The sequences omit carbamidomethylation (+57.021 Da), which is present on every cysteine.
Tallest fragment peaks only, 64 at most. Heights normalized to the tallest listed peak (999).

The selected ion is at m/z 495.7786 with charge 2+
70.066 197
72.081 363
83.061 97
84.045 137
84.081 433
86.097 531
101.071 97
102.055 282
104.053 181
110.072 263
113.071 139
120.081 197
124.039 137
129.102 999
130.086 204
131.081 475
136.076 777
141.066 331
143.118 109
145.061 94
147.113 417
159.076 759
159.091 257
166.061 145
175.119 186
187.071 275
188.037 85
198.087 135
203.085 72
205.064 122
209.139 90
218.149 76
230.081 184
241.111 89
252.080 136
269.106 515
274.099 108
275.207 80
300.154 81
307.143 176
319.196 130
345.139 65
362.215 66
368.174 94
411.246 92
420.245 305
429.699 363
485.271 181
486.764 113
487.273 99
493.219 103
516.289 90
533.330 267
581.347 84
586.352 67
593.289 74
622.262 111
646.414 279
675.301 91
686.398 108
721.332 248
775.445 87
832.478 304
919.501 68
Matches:
1. ASGELLTTAK, confident, 99%
PTMs: none
Chemical formula: C42H75N11O16
Theoretical neutral mass: 989.5393 Da
Cleavages seen: 9 of 9
Protein: Glutamate--cysteine ligase (100121797, A0A7M7G6R7)
Protein positions: 557-566
Organism: Nasonia vitripennis
Neutral mass: 989.543 Da
Peaks accounted for:
70.066 197 unassigned
72.081 363 unassigned
83.061 97 unassigned
84.045 137 immonium E-H2O
84.081 433 immonium K-NH3
86.097 531 immonium L/I
101.071 97 unassigned
102.055 282 immonium E
104.053 181 unassigned
110.072 263 unassigned
113.071 139 unassigned
120.081 197 unassigned
124.039 137 unassigned
129.102 999 y1-H2O
130.086 204 y1-NH3
131.081 475 a2
136.076 777 unassigned
141.066 331 b2-H2O
143.118 109 unassigned
145.061 94 unassigned
147.113 417 y1
159.076 759 b2
159.091 257 unassigned
166.061 145 unassigned
175.119 186 unassigned
187.071 275 unassigned
188.037 85 unassigned
198.087 135 b3-H2O
203.085 72 unassigned
205.064 122 unassigned
209.139 90 unassigned
218.149 76 y2
230.081 184 unassigned
241.111 89 unassigned
252.080 136 unassigned
269.106 515 unassigned
274.099 108 unassigned
275.207 80 unassigned
300.154 81 int GEL
307.143 176 unassigned
319.196 130 y3
345.139 65 b4
362.215 66 unassigned
368.174 94 unassigned
411.246 92 unassigned
420.245 305 y4
429.699 363 unassigned
485.271 181 unassigned
486.764 113 prec-H2O++
487.273 99 unassigned
493.219 103 unassigned
516.289 90 unassigned
533.330 267 y5
581.347 84 unassigned
586.352 67 unassigned
593.289 74 unassigned
622.262 111 unassigned
646.414 279 y6
675.301 91 unassigned
686.398 108 unassigned
721.332 248 unassigned
775.445 87 y7
832.478 304 y8
919.501 68 y9

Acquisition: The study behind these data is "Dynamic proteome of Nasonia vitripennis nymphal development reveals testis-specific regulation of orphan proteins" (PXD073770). Sample: Nasonia vitripennis. The proteins had been digested by trypsin. These spectra were measured on Q Exactive HF.